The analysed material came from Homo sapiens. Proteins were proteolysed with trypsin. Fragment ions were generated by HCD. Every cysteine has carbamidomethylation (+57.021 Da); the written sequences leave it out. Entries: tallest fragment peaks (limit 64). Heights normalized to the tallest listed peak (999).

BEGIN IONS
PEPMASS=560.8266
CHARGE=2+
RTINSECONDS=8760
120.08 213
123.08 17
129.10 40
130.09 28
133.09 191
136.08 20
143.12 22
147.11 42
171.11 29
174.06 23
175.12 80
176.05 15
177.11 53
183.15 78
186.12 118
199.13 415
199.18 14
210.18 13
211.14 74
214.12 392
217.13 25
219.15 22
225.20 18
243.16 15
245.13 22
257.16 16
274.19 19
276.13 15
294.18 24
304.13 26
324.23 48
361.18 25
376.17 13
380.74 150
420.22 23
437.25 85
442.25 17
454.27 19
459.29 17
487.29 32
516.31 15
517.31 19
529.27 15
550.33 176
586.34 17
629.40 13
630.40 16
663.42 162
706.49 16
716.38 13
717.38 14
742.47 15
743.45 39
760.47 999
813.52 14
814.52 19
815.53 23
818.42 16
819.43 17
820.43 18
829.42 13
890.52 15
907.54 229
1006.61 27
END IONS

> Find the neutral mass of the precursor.
From (m/z − 1.00728) × 2 we get 1119.639 Da.

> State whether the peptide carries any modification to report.
Yes, report carbamylation on the N-terminus.

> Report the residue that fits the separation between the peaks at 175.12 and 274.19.
The residue matching the gap of 99.07 is valine (V), residue mass 99.07.

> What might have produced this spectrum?
* (+43.01)-AVFPLLYVR, 99%

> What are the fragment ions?
175.12: y1; 274.19: y2; 437.25: y3; 550.33: y4; 663.42: y5; 760.47: y6; 380.74: y6²⁺; 907.54: y7; 454.27: y7²⁺; 1006.61: y8; 214.12: b2; 361.18: b3; 257.16: y2-NH3; 420.22: y3-NH3; 890.52: y7-NH3; 186.12: a2; 183.15: PL-CO internal; 211.14: PL internal; 217.13: FP-CO internal; 245.13: FP internal; 324.23: PLL internal; 487.29: PLLY internal; 120.08: imm F; 136.08: imm Y

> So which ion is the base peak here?
The ion y6 gives the peak at m/z 760.47; it corresponds to the last 6 residues (PLLYVR), charge 1+.

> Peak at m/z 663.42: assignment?
Peak m/z 663.42 -> y5: the last 5 residues (LLYVR), charge 1+.

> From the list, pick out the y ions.
y1, y2, y3, y4, y5, y6, y7 and y8.